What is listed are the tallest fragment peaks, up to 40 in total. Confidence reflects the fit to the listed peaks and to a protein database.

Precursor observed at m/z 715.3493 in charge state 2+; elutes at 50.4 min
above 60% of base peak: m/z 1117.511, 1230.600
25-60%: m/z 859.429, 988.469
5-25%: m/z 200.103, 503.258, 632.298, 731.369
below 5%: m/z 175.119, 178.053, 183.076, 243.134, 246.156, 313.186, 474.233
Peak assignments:
- y1 +R, 175.12
- y2 +A, 246.16
- y4 +QE, 503.26
- y5 +E, 632.30
- y6 +V, 731.37
- y7 +Q, 859.43
- y8 +E, 988.47
- y9 +E, 1117.51
- y10 +L, 1230.60
- b2 +AQ, 200.10
- b3 +L, 313.19
- b2-NH3, 183.08
- internal LE, 243.13
Call: AQLEEQVEQEAR
Estimated confidence: confident, 99%
Other possibilities: none close
Calculated monoisotopic mass: 1428.6845 Da | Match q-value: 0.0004

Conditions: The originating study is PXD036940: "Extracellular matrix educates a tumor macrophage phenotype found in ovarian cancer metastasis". Organism: Homo sapiens. Sample details: clinical group: ovarian cancer metastasis; extract: ECM enrichment, urea solubilization, trypsin digest. Protein digestion was performed with trypsin. The mass spectrometer was Q Exactive.